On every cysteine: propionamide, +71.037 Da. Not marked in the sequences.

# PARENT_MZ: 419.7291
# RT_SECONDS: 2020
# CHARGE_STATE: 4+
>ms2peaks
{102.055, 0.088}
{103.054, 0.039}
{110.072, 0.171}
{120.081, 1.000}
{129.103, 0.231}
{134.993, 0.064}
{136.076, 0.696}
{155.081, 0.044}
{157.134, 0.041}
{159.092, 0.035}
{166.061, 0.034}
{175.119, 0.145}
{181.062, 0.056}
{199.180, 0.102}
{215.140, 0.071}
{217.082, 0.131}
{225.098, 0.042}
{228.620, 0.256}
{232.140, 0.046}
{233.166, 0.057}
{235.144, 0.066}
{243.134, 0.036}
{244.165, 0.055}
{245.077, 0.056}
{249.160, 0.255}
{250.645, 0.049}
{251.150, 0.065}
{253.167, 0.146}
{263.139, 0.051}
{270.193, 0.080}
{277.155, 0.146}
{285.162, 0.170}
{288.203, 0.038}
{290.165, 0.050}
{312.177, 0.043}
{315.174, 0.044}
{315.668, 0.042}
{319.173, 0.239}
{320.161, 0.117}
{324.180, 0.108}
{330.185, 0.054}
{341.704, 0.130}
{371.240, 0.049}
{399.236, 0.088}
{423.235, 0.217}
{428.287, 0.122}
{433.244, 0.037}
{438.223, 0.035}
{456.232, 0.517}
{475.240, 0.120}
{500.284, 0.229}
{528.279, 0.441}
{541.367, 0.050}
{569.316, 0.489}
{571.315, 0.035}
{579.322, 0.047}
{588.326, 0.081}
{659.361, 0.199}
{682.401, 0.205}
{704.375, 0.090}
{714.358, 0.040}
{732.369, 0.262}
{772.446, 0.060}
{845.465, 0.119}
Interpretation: LREEFGVYLIHSGR, probability 99%
Formula: C76H118N22O21
Calculated monoisotopic mass: 1674.8842 Da
Explained intensity: 75%
Bonds covered: 11 of 13
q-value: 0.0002
Neutral mass: 1674.887 Da
Identified fragments: 120.08 imm F, 136.08 imm Y, 456.23 y4, 569.32 y5, 528.28 b4, 732.37 b6, 228.62 y4^2, 249.16 internal YL-28, 319.17 y3, 500.28 a4, 423.24 y7^2, 682.40 y6, 110.07 imm H, 285.16 y5^2, 253.17 b2-17, 277.16 internal YL, 175.12 y1, 341.70 y6^2, 845.47 y7, 320.16 internal GVY, 704.38 a6, 102.06 imm E, 399.24 b3, 270.19 b2, 235.14 internal VY-28, 251.15 internal IH, 263.14 internal VY, 371.24 a3, 232.14 y2, 225.10 internal HS, 714.36 b6-18, 433.24 internal GVYL, 438.22 y4-18

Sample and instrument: For digestion, trypsin was used. Instrument for these spectra: Q Exactive.